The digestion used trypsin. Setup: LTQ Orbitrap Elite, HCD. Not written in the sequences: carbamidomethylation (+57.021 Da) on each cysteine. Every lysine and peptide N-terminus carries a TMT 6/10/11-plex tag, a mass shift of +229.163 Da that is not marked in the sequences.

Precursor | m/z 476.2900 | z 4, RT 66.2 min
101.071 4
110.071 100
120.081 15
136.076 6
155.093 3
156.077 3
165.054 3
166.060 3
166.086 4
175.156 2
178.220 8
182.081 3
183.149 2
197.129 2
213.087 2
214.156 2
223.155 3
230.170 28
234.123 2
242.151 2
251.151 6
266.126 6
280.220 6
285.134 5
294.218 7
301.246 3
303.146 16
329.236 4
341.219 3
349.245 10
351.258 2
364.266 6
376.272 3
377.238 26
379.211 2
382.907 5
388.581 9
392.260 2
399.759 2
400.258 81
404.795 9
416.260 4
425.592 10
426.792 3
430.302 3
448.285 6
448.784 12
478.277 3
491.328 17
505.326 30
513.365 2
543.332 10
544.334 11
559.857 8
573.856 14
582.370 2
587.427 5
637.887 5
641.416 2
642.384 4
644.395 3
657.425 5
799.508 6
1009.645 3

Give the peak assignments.
mz,ion
101.071,Imm-Q
110.071,Imm-H
120.081,Imm-F
166.086,y1
213.087,int PD
214.156,int QL-28
223.155,int LH-28
230.170,intact tag
242.151,int QL
251.151,int LH
266.126,int HQ
285.134,y2-18
294.218,b1^2
303.146,y2
341.219,int QLV
379.211,int LHQ
382.907,b6^3
400.258,b3^2
425.592,b7^3
448.784,b4^2
478.277,int HQLV
505.326,b5^2
573.856,b6^2
587.427,b1
637.887,b7^2
799.508,b3
1009.645,b5

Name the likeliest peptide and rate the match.
KPDPLHQLVLHF [confident, 99%]